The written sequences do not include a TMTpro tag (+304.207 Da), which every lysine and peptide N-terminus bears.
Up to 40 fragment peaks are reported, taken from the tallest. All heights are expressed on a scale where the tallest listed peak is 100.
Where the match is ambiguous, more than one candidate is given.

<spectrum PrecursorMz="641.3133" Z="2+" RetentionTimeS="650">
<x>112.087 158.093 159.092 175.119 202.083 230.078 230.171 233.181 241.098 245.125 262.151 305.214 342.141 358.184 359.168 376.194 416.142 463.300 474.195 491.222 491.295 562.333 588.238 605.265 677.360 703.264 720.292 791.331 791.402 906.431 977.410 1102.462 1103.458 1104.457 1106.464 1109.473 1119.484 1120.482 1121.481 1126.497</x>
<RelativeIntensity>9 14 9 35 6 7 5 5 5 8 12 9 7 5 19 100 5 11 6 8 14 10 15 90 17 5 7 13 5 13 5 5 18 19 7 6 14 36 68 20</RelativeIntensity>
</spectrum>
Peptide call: WADNDNSR
Assignment confidence: 99%
Also possible: n/a
Modifications: only the fixed ones
Formula: C47[13C]7H81N15[15N]2O19
Precursor mass error: +3.9 ppm
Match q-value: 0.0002
Observed mass: 1280.612 Da
Stretches of unproven order: none
Ion assignments:
  376.194 y3
  605.265 y5
  175.119 y1
  359.168 y3-NH3
  677.360 b3
  588.238 y5-NH3
  491.295 b1
  158.093 y1-NH3
  906.431 b5
  791.331 y7
  262.151 y2
  463.300 a1
  562.333 b2
  112.087 imm(R-NH3)
  159.092 imm(W)
  305.214 cleaved tag
  245.125 y2-NH3
  491.222 y4
  720.292 y6
  230.078 DN internal
  474.195 y4-NH3
  202.083 NS internal
  703.264 y6-NH3
  791.402 b4
  416.142 ADND internal
  358.184 y3-H2O

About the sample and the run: This sample is of Mus musculus origin. Sample conditions: run type: fraction series; material: liver; fraction: 22. For digestion, trypsin was used. The instrument was Orbitrap Exploris 480, and the fragmentation method was HCD.